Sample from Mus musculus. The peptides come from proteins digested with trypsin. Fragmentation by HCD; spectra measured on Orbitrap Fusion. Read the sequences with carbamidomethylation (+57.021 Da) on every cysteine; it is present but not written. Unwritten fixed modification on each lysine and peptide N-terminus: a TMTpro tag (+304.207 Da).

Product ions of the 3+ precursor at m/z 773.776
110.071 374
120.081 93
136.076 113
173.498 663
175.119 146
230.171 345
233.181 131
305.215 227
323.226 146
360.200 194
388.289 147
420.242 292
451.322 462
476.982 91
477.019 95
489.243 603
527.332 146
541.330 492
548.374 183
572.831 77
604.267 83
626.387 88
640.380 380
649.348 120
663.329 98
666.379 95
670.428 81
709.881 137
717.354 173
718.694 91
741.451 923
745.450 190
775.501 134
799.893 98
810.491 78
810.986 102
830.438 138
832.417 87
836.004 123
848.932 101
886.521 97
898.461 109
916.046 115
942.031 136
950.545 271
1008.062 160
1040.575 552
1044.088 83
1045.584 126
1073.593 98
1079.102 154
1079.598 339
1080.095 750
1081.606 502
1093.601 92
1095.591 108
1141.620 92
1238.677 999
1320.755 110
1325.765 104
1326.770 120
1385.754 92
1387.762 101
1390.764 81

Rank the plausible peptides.
DQTKPTPLILDEQGR
Estimated confidence: 99%
Other candidates: -

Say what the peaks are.
mz,ion
175.119,y1
305.215,cleaved tag
360.200,y3
420.242,b1
489.243,y4
541.330,b4^2
604.267,y5
640.380,b6^2
649.348,b3
717.354,y6
745.450,b8^2
830.438,y7
886.521,y13^2
916.046,b11^2
942.031,y14-17^2
950.545,y14^2
1040.575,y9
1141.620,y10
1238.677,y11